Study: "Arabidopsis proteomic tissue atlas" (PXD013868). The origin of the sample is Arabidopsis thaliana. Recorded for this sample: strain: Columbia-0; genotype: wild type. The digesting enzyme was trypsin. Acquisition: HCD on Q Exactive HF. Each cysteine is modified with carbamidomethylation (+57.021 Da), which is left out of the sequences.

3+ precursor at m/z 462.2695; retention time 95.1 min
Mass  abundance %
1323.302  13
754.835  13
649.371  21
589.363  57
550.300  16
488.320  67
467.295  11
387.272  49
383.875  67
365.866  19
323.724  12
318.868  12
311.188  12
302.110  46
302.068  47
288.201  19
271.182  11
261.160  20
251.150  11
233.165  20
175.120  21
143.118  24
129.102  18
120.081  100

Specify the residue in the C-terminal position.
Arginine, symbol R.

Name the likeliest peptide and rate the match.
GLIHEVFTTVLR
Est. probability: 99%

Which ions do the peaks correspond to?
- immonium F, 120.08
- y4, 488.32
- y5, 589.36
- y3, 387.27
- a2, 143.12
- y1, 175.12
- b6, 649.37
- y2, 288.20
- b5, 550.30
- y2-NH3, 271.18
- internal IH, 251.15

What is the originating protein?
FACT complex subunit SSRP1 (SSRP1, Q05153), residues 318 to 329.

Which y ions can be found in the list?
y1, y2, y3, y4 and y5.